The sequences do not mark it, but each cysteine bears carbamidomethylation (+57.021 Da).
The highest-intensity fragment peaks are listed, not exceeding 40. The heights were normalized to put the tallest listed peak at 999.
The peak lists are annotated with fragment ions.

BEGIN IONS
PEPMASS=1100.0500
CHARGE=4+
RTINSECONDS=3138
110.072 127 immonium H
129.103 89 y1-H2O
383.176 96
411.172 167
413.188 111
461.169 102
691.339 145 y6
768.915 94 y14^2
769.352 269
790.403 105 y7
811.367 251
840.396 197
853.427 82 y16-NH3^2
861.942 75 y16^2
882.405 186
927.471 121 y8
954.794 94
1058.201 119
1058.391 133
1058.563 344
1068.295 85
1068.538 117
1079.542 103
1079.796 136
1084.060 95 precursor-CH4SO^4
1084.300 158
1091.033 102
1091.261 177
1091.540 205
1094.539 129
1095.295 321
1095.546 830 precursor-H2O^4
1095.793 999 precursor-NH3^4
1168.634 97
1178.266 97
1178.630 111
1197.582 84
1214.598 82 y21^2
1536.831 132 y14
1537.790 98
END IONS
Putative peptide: QFLM(ox)SDKPLHLEASLDKEIYYHGEPISVNVHVTNNTNK
Estimated probability: 60%
Alternatives: none
Neutral mass: 4396.171 Da

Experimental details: The sample analysed here came from Homo sapiens. Protein cleavage by trypsin. The peptide ions were fragmented by HCD.